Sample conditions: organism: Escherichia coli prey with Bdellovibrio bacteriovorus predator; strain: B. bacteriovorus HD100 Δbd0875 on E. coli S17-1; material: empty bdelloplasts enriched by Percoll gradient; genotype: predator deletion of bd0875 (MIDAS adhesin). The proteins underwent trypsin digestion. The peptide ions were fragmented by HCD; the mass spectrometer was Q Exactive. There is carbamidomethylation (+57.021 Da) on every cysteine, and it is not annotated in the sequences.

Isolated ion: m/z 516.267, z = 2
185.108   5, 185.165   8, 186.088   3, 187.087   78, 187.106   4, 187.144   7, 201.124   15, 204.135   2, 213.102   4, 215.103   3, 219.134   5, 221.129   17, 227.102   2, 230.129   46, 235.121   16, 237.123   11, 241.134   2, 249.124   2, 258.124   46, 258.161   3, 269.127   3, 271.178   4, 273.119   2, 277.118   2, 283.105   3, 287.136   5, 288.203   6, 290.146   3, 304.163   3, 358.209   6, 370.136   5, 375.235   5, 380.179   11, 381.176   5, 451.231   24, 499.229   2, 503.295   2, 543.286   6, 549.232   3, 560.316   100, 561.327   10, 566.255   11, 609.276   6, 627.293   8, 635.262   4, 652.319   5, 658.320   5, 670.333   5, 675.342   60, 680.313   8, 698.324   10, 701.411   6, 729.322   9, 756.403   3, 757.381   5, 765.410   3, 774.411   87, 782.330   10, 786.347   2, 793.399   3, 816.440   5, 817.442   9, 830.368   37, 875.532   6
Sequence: AWVDGQSLR (99%)
Modifications: none | Calculated monoisotopic mass: 1030.5196 Da | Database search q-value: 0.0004 | Termini: one end was not made by the enzyme | Order taken from the database: A1-W2, L8-R9
Peak identities:
| m/z | ion |
|---|---|
| 186.088 | internal GQ |
| 201.124 | internal SL |
| 215.103 | internal VD |
| 230.129 | a2 |
| 258.124 | b2 |
| 271.178 | y2-NH3 |
| 273.119 | internal GQS |
| 288.203 | y2 |
| 358.209 | y3-NH3 |
| 375.235 | y3 |
| 503.295 | y4 |
| 543.286 | y5-NH3 |
| 560.316 | y5 |
| 658.320 | y6-NH3 |
| 675.342 | y6 |
| 756.403 | y7-H2O |
| 757.381 | y7-NH3 |
| 774.411 | y7 |